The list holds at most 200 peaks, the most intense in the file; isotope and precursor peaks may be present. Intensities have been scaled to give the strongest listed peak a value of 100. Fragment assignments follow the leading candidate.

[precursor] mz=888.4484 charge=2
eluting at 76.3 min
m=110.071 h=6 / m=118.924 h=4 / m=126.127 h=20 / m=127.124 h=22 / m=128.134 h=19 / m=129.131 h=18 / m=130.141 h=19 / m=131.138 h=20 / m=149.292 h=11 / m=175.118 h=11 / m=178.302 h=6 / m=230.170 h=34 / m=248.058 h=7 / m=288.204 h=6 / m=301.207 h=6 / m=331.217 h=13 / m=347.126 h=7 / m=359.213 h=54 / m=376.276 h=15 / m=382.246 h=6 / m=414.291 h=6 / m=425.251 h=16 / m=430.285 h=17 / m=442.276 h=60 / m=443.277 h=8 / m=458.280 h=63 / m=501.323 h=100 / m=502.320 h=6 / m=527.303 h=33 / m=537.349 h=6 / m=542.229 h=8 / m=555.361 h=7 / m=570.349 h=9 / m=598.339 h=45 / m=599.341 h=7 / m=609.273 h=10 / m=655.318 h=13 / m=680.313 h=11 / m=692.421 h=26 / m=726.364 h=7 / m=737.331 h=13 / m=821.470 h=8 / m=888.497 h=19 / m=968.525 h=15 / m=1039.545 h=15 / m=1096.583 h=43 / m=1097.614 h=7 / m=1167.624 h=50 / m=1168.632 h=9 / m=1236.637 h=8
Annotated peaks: [(175.118, "y1"), (288.204, "y2"), (442.276, "y4"), (555.361, "y5"), (692.421, "y6"), (821.470, "y7"), (968.525, "y8"), (1096.583, "y10"), (1167.624, "y11"), (359.213, "b1"), (458.280, "b2"), (609.273, "b3"), (680.313, "b4"), (737.331, "b5"), (425.251, "y4-NH3"), (331.217, "a1"), (430.285, "a2"), (110.071, "Imm-H"), (230.170, "intact tag"), (126.127, "reporter"), (127.124, "reporter"), (128.134, "reporter"), (129.131, "reporter"), (130.141, "reporter"), (131.138, "reporter"), (443.277, "y4 13C"), (1168.632, "y11 13C")]
Sequences that fit:
1. [TMT6plex]-EVC[Trioxidation]AGAFEHLPGLR (0.90)
Modifications: a TMT 6/10/11-plex tag on the N-terminus and trioxidation on C3; Monoisotopic mass: 1774.8875 Da; Matched intensity: 63%; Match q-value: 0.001; Source protein: Trophoblast glycoprotein (Tpbg, Q9Z0L0); Residues: 132-145; Protein's organism: Mus musculus; Order not shown by the fragments: P11-G12

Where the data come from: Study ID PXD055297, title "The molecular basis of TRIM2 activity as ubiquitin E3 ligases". The study's record names Homo sapiens and Mus musculus. Sample conditions: method: TMT isobaric labelling, high pH reversed-phase fractionation, nanoLC-MS/MS DDA; fraction: fraction 10. Proteins were proteolysed with trypsin. Dissociation method: HCD.